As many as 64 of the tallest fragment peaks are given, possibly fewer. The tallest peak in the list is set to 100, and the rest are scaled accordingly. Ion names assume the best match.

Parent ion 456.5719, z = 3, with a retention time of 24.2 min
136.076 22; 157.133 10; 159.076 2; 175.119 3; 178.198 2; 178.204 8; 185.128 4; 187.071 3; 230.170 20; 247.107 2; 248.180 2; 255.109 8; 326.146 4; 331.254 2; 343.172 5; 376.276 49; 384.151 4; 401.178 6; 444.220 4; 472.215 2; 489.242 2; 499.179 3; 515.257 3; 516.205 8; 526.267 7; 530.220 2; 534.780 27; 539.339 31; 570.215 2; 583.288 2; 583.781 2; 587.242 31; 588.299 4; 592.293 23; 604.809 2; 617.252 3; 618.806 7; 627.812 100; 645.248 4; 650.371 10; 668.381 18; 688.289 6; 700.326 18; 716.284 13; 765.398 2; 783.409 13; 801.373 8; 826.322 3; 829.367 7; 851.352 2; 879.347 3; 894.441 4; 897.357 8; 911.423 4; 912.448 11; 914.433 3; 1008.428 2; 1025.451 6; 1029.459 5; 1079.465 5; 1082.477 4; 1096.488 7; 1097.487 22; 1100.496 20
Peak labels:
136.076 immonium Y
157.133 a2
159.076 int(AD-CO)
185.128 b2
187.071 int(AD)
230.170 tag ion
343.172 int(ADR)
376.276 y1
401.178 int(DRE)
472.215 int(ADRE)
516.205 int(DRED)
526.267 y6-NH3(2+)
530.220 int(REDE)
534.780 y6(2+)
539.339 y2
583.288 y7-H2O(2+)
583.781 y7-NH3(2+)
592.293 y7(2+)
618.806 y8-H2O(2+)
627.812 y8(2+)
650.371 y3-H2O
668.381 y3
700.326 b6
765.398 y4-H2O
783.409 y4
801.373 a7
829.367 b7
894.441 y5-H2O
912.448 y5
Best hit: IADREDEYK[TMT6plex] (99%)
Molecular formula: C56[13C]4H95N14[15N]O21 | Share of listed intensity explained: 67% | Bonds covered: 8 of 8 | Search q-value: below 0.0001 | Taxon: Mus musculus | Measured neutral mass: 1366.694 Da

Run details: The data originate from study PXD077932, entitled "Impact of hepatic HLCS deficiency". This one is from Mus musculus. Recorded for this sample: run type: fraction series; material: liver; genotype: Hlcs floxed; time: 24 h fasted; tmt mix: eGFP-injected control and iCre-injected Hlcs liver knockout; fraction: 17. Digestion: trypsin. Mass spectrometer: Orbitrap Fusion Lumos. Fragmentation method: HCD.